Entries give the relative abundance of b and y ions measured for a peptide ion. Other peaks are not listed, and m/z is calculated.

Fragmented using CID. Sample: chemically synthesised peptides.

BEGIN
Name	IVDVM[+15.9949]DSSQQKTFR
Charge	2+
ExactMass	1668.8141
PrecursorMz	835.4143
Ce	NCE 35
     Mass Abundance assignment
-----------------------------
  322.187     0.095        y2
  328.187     0.213        b3
  423.235     0.354        y3
  427.255     0.108        b4
  491.259     0.059      y8²⁺
  548.773     0.041      y9²⁺
  551.330     0.233        y4
  574.291     0.075        b5
  622.290     0.177     y10²⁺
  624.300     0.018     b11²⁺
  671.825     0.911     y11²⁺
  679.389     0.255        y5
  689.317     0.287        b6
  729.338     0.976     y12²⁺
  748.359     0.030     b13²⁺
  776.349     0.091        b7
  778.872     0.241     y13²⁺
  807.447     0.219        y6
  863.382     0.017        b8
  894.479     0.241        y7
  981.511     1.000        y8
  991.440     0.041        b9
 1096.538     0.521        y9
 1119.499     0.123       b10
 1243.574     0.354       y10
 1247.594     0.059       b11
 1342.642     0.052       y11
 1348.641     0.074       b12
 1457.669     0.102       y12
 1495.710     0.071       b13
END

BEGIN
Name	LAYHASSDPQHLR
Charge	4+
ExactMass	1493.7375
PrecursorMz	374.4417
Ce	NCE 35
     Mass Abundance assignment
-----------------------------
  175.119     0.016        y1
  185.112     0.084      y4³⁺
  185.128     0.084        b2
  213.135     0.016      y3²⁺
  217.463     0.002      y5³⁺
  243.129     0.022      b4²⁺
  277.164     0.004      y4²⁺
  278.648     0.005      b5²⁺
  288.203     0.026        y2
  313.826     0.005      y8³⁺
  322.164     0.010      b6²⁺
  325.690     1.000      y5²⁺
  337.505     0.017      y9³⁺
  348.192     0.011        b3
  365.680     0.162      b7²⁺
  383.192     0.048     y10³⁺
  383.204     0.048      y6²⁺
  403.188     0.012     b11³⁺
  423.193     0.216      b8²⁺
  425.262     0.083        y3
  426.720     0.054      y7²⁺
  440.883     0.007     b12³⁺
  461.225     0.854     y12³⁺
  470.236     0.075      y8²⁺
  471.719     0.011      b9²⁺
  485.251     0.016        b4
  505.754     0.111      y9²⁺
  553.320     0.012        y4
  556.288     0.004        b5
  574.284     0.030     y10²⁺
  643.320     0.019        b6
  650.373     0.008        y5
  655.815     0.001     y11²⁺
  660.820     0.001     b12²⁺
  730.352     0.001        b7
  765.400     0.001        y6
  845.379     0.005        b8
  852.432     0.001        y7
  939.464     0.001        y8
  942.432     0.001        b9
END

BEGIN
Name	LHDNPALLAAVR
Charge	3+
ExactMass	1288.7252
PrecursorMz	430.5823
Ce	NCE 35
     Mass Abundance assignment
-----------------------------
  126.079     0.001      b2²⁺
  137.597     0.002      y2²⁺
  173.116     0.020      y3²⁺
  175.119     0.047        y1
  208.634     0.011      y4²⁺
  251.150     0.004        b2
  265.176     0.247      y5²⁺
  274.187     0.147        y2
  289.140     0.098      b5²⁺
  321.719     0.228      y6²⁺
  324.659     0.413      b6²⁺
  345.224     0.541        y3
  357.237     0.016      y7²⁺
  381.201     0.691      b7²⁺
  416.262     1.000        y4
  437.743     0.446      b8²⁺
  473.261     0.902      b9²⁺
  480.220     0.044        b4
  508.780     0.333     b10²⁺
  520.298     0.011     y10²⁺
  529.346     0.506        y5
  558.314     0.061     b11²⁺
  577.273     0.003        b5
  588.828     0.010     y11²⁺
  642.430     0.345        y6
  648.310     0.240        b6
  713.467     0.009        y7
  761.394     0.272        b7
  874.478     0.010        b8
  945.515     0.002        b9
 1016.552     0.001       b10
END

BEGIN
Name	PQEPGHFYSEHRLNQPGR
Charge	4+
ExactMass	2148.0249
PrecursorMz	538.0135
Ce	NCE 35
     Mass Abundance assignment
-----------------------------
  165.100     0.001      y3²⁺
  175.119     0.017        y1
  226.119     0.110        b2
  229.130     0.004      y4²⁺
  232.140     0.006        y2
  280.831     0.010      y7³⁺
  286.151     0.009      y5²⁺
  323.651     0.282      b6²⁺
  326.518     0.007      y8³⁺
  329.193     0.037        y3
  355.161     0.103        b3
  397.185     0.121      b7²⁺
  398.543     0.034     y10³⁺
  420.744     0.024      y7²⁺
  437.191     0.024     b11³⁺
  452.214     0.051        b4
  457.252     0.051        y4
  478.717     0.065      b8²⁺
  489.225     0.582     b12³⁺
  489.273     0.582      y8²⁺
  509.235     0.111        b5
  522.233     0.073      b9²⁺
  547.606     0.084     y13³⁺
  553.794     0.057      y9²⁺
  566.613     0.025     y14³⁺
  571.295     0.041        y5
  586.754     0.107     b10²⁺
  597.310     0.295     y10²⁺
  598.964     0.465     y15³⁺
  607.620     0.032     b15³⁺
  646.294     0.154        b6
  655.283     0.053     b11²⁺
  658.978     0.037     b17³⁺
  678.842     1.000     y11²⁺
  684.379     0.107        y6
  684.665     0.107     y17³⁺
  733.334     0.033     b12²⁺
  752.376     0.476     y12²⁺
  793.363     0.010        b7
  840.480     0.009        y7
  849.416     0.025     y14²⁺
  897.943     0.033     y15²⁺
  910.927     0.003     b15²⁺
  956.426     0.004        b8
  962.464     0.005     y16²⁺
  977.539     0.010        y8
  987.964     0.004     b17²⁺
 1172.501     0.002       b10
END

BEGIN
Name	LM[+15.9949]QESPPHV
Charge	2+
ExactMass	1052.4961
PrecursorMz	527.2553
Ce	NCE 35
     Mass Abundance assignment
-----------------------------
  225.129     0.001      y4²⁺
  255.145     0.063        y2
  261.127     0.310        b2
  268.645     0.006      y5²⁺
  333.166     0.001      y6²⁺
  352.198     0.089        y3
  389.185     0.139        b3
  397.196     0.049      y7²⁺
  449.251     1.000        y4
  468.716     0.237      b8²⁺
  470.713     0.277      y8²⁺
  518.228     0.551        b4
  536.283     0.295        y5
  605.260     0.364        b5
  665.325     0.172        y6
  702.313     0.022        b6
  793.384     0.754        y7
  799.365     0.015        b7
  936.424     0.002        b8
  940.419     0.008        y8
END

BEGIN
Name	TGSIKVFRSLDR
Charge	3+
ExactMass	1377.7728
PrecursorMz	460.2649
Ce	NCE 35
     Mass Abundance assignment
-----------------------------
  159.076     0.099        b2
  175.119     0.277        y1
  202.119     0.011      y3²⁺
  244.147     0.001      b5²⁺
  246.108     0.099        b3
  290.146     0.011        y2
  323.685     0.029      y5²⁺
  359.193     0.028        b4
  367.216     0.002      b7²⁺
  397.219     0.187      y6²⁺
  403.230     0.024        y3
  446.754     0.531      y7²⁺
  487.287     0.012        b5
  488.782     0.009      b9²⁺
  490.262     0.079        y4
  510.801     1.000      y8²⁺
  545.324     0.015     b10²⁺
  567.343     0.767      y9²⁺
  586.356     0.025        b6
  602.838     0.511     b11²⁺
  610.859     0.874     y10²⁺
  639.370     0.451     y11²⁺
  646.363     0.001        y5
  733.424     0.008        b7
  889.525     0.001        b8
  892.500     0.001        y7
  976.557     0.001        b9
END

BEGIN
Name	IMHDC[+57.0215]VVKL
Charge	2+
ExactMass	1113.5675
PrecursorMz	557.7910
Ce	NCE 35
     Mass Abundance assignment
-----------------------------
  229.670     0.008      y4²⁺
  245.132     0.031        b2
  249.112     0.003      b4²⁺
  260.197     0.243        y2
  309.686     0.004      y5²⁺
  329.128     0.021      b5²⁺
  359.265     0.056        y3
  382.191     0.091        b3
  428.196     0.014      b7²⁺
  435.729     1.000      y7²⁺
  458.334     0.020        y4
  492.244     0.159      b8²⁺
  497.218     0.070        b4
  501.249     0.380      y8²⁺
  618.364     0.089        y5
  657.248     0.021        b5
  733.391     0.135        y6
  756.317     0.132        b6
  855.385     0.688        b7
  870.450     0.294        y7
  983.480     0.027        b8
 1001.491     0.029        y8
END

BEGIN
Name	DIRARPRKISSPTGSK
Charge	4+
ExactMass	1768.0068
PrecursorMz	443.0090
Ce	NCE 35
     Mass Abundance assignment
-----------------------------
  146.087     0.002      y3²⁺
  147.113     0.126        y1
  193.113     0.001      b3²⁺
  229.118     0.014        b2
  234.145     0.065        y2
  237.142     0.011      b6³⁺
  245.137     0.133      y5²⁺
  288.653     0.013      y6²⁺
  289.175     0.022      b7³⁺
  291.166     0.083        y3
  306.682     0.135      b5²⁺
  331.874     0.060      b8³⁺
  332.169     0.060      y7²⁺
  355.209     0.025      b6²⁺
  369.568     0.027      b9³⁺
  385.219     0.048        b3
  386.559     0.109     y11³⁺
  388.711     0.031      y8²⁺
  392.214     0.214        y4
  398.579     0.104     b10³⁺
  433.259     0.088      b7²⁺
  438.593     0.001     y12³⁺
  459.941     0.121     b12³⁺
  462.272     0.079     y13³⁺
  489.267     0.314        y5
  493.623     0.311     b13³⁺
  512.630     1.000     b14³⁺
  514.306     0.058     y14³⁺
  552.001     0.016     y15³⁺
  553.849     0.022      b9²⁺
  576.299     0.087        y6
  579.336     0.166     y11²⁺
  597.365     0.023     b10²⁺
  612.358     0.008        b5
  640.881     0.062     b11²⁺
  663.331     0.051        y7
  689.407     0.025     b12²⁺
  709.410     0.012        b6
  768.442     0.062     b14²⁺
  770.955     0.001     y14²⁺
  776.415     0.024        y8
  811.958     0.001     b15²⁺
  865.511     0.001        b7
  904.510     0.006        y9
  993.606     0.004        b8
END

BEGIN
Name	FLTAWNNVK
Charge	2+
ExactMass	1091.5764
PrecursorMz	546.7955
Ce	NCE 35
     Mass Abundance assignment
-----------------------------
  246.181     0.009        y2
  261.160     0.268        b2
  330.677     0.007      y5²⁺
  360.224     0.026        y3
  362.207     0.100        b3
  366.195     0.001      y6²⁺
  416.719     0.127      y7²⁺
  433.245     0.072        b4
  473.261     0.026      y8²⁺
  474.267     0.103        y4
  619.324     0.043        b5
  660.346     0.329        y5
  731.383     0.219        y6
  733.367     0.015        b6
  832.431     1.000        y7
  847.410     0.011        b7
  945.515     0.012        y8
  946.478     0.055        b8
END

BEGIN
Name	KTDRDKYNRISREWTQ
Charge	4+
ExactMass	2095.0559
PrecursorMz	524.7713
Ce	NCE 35
     Mass Abundance assignment
-----------------------------
  147.076     0.003        y1
  173.092     0.004      b3²⁺
  206.106     0.001      b5³⁺
  230.150     0.019        b2
  248.124     0.031        y2
  303.159     0.008      b7³⁺
  308.656     0.086      b5²⁺
  341.174     0.013      b8³⁺
  345.177     0.034        b3
  359.193     0.011      y8³⁺
  360.177     0.007      y5²⁺
  393.207     0.033      b9³⁺
  397.207     0.010      y9³⁺
  403.693     0.011      y6²⁺
  430.902     0.016     b10³⁺
  434.203     0.058        y3
  451.562     0.047     y10³⁺
  454.235     0.034      b7²⁺
  459.913     0.027     b11³⁺
  460.235     0.027      y7²⁺
  494.260     0.162     y11³⁺
  501.278     0.111        b4
  511.257     0.053      b8²⁺
  511.946     0.915     b12³⁺
  532.602     0.147     y12³⁺
  538.286     0.032      y8²⁺
  554.961     0.058     b13³⁺
  563.246     0.023        y4
  589.307     0.021      b9²⁺
  595.307     0.114      y9²⁺
  616.305     0.111        b5
  676.839     0.194     y10²⁺
  689.365     0.029     b11²⁺
  719.347     0.024        y5
  740.886     1.000     y11²⁺
  744.400     0.022        b6
  767.416     0.009     b12²⁺
  798.400     0.195     y12²⁺
  806.379     0.030        y6
  876.450     0.011     y13²⁺
  919.463     0.053        y7
  975.501     0.001     b15²⁺
  984.488     0.001     y15²⁺
 1021.506     0.001        b8
END

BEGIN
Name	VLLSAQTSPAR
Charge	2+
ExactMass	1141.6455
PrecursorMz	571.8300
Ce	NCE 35
     Mass Abundance assignment
-----------------------------
  175.119     0.039        y1
  213.160     0.356        b2
  246.156     0.012        y2
  266.148     0.004      y5²⁺
  326.244     0.174        b3
  330.177     0.009      y6²⁺
  343.209     0.475        y3
  365.696     0.020      y7²⁺
  409.212     0.022      y8²⁺
  413.276     0.112        b4
  430.241     0.617        y4
  465.754     1.000      y9²⁺
  484.313     0.220        b5
  522.296     0.102     y10²⁺
  531.289     0.498        y5
  612.372     0.198        b6
  659.347     0.645        y6
  713.419     0.305        b7
  730.384     0.392        y7
  800.451     0.210        b8
  817.416     0.976        y8
  897.504     0.010        b9
  930.500     0.809        y9
  968.541     0.053       b10
 1043.584     0.015       y10
END

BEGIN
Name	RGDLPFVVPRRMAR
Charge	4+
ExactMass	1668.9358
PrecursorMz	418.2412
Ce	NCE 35
     Mass Abundance assignment
-----------------------------
  165.082     0.001      b3²⁺
  175.119     0.082        y1
  178.437     0.003      y4³⁺
  189.102     0.004      y3²⁺
  214.130     0.016        b2
  230.471     0.009      y5³⁺
  246.156     0.102        y2
  262.822     0.032      y6³⁺
  267.152     0.024      y4²⁺
  270.150     0.117      b5²⁺
  295.845     0.057      y7³⁺
  328.868     0.854      y8³⁺
  329.157     0.854        b3
  345.203     0.030      y5²⁺
  377.197     0.113        y3
  393.729     0.200      y6²⁺
  410.241     0.666     y10³⁺
  431.923     0.107     b11³⁺
  442.241     1.000        b4
  443.264     0.516      y7²⁺
  447.936     0.454     y11³⁺
  475.603     0.048     b12³⁺
  486.278     0.049     y12³⁺
  491.279     0.023      b9²⁺
  492.798     0.537      y8²⁺
  499.282     0.063     b13³⁺
  505.286     0.304     y13³⁺
  533.298     0.045        y4
  539.294     0.044        b5
  566.332     0.471      y9²⁺
  569.330     0.044     b10²⁺
  614.858     0.250     y10²⁺
  647.381     0.003     b11²⁺
  671.400     0.028     y11²⁺
  686.362     0.190        b6
  689.399     0.007        y5
  748.419     0.007     b13²⁺
  757.425     0.062     y13²⁺
  785.430     0.058        b7
  786.452     0.031        y6
  884.499     0.002        b8
  885.520     0.001        y7
END

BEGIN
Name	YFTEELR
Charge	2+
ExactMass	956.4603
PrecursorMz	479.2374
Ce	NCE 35
     Mass Abundance assignment
-----------------------------
  175.119     0.016        y1
  288.203     0.056        y2
  311.139     0.393        b2
  324.172     0.013      y5²⁺
  397.706     0.007      y6²⁺
  412.187     0.053        b3
  417.246     0.043        y3
  541.229     0.009        b4
  546.288     0.091        y4
  647.336     1.000        y5
  670.272     0.023        b5
  783.356     0.016        b6
  794.404     0.043        y6
END

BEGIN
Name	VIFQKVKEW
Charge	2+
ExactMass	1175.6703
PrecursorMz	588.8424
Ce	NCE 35
     Mass Abundance assignment
-----------------------------
  205.097     0.056        y1
  213.160     0.099        b2
  281.155     0.002      y4²⁺
  334.140     0.034        y2
  345.203     0.003      y5²⁺
  358.229     0.003      b6²⁺
  360.228     0.029        b3
  409.232     0.004      y6²⁺
  422.276     0.008      b7²⁺
  462.235     0.124        y3
  482.766     1.000      y7²⁺
  486.797     0.263      b8²⁺
  488.287     0.044        b4
  539.308     0.213      y8²⁺
  561.303     0.162        y4
  616.382     0.057        b5
  689.398     0.188        y5
  715.450     0.188        b6
  817.457     0.090        y6
  843.545     0.109        b7
  964.525     0.434        y7
  972.588     0.113        b8
 1077.609     0.007        y8
END